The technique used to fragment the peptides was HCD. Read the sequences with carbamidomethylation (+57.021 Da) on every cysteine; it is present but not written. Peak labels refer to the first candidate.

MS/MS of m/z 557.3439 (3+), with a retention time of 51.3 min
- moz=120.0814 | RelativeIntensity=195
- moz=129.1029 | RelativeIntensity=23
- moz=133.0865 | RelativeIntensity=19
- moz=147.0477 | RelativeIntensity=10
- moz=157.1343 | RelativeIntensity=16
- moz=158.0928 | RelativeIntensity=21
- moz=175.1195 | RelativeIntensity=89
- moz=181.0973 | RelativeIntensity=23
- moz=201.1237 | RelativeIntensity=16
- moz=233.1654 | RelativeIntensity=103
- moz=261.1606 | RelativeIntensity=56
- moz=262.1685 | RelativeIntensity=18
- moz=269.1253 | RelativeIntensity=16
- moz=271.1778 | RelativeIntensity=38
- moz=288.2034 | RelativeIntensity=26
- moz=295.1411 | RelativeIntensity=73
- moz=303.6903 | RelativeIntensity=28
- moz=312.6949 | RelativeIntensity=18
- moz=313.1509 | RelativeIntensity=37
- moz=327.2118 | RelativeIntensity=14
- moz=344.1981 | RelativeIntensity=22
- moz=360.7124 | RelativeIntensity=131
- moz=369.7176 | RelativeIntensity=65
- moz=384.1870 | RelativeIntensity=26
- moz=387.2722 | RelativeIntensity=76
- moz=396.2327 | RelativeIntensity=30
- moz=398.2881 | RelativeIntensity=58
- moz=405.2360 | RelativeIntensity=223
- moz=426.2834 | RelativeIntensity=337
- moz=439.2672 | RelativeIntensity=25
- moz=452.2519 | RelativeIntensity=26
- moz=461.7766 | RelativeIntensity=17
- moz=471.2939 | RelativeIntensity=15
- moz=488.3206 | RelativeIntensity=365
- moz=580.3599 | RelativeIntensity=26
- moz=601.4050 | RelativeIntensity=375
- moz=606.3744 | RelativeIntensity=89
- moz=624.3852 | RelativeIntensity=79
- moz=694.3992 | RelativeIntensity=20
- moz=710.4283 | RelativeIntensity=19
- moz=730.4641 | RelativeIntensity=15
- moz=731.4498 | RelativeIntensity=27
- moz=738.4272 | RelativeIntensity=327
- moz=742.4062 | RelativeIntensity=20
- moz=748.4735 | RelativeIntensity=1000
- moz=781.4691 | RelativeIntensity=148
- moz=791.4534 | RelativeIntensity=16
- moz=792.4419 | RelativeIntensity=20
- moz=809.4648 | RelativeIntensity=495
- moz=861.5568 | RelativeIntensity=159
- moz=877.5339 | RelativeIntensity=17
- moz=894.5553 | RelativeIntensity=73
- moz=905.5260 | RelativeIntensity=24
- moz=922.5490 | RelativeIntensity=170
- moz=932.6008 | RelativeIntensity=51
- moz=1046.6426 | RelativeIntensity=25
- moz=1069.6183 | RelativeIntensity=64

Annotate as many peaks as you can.
120.0814: imm F
158.0928: y1-NH3
175.1195: y1
201.1237: internal TV
233.1654: internal IF-CO
261.1606: internal IF
262.1685: b5 2+
271.1778: y2-NH3
288.2034: y2
295.1411: internal PTN-H2O
303.6903: b6-H2O 2+
312.6949: b6 2+
313.1509: internal PTN
327.2118: b3
360.7124: b7-H2O 2+
369.7176: b7 2+
384.1870: internal PTNA
387.2722: y3
396.2327: b8-H2O 2+
398.2881: a4
405.2360: b8 2+
426.2834: b4
461.7766: b9 2+
471.2939: y4-NH3
488.3206: y4
601.4050: y5
606.3744: b6-H2O
624.3852: b6
710.4283: a7
730.4641: y6-H2O
731.4498: y6-NH3
738.4272: b7
748.4735: y6
781.4691: a8
791.4534: b8-H2O
792.4419: b8-NH3
809.4648: b8
861.5568: y7
894.5553: a9
905.5260: b9-NH3
922.5490: b9
932.6008: y8
1046.6426: y9
1069.6183: b10

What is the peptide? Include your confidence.
RGLVPTNAIFITVLR
Match probability: 0.99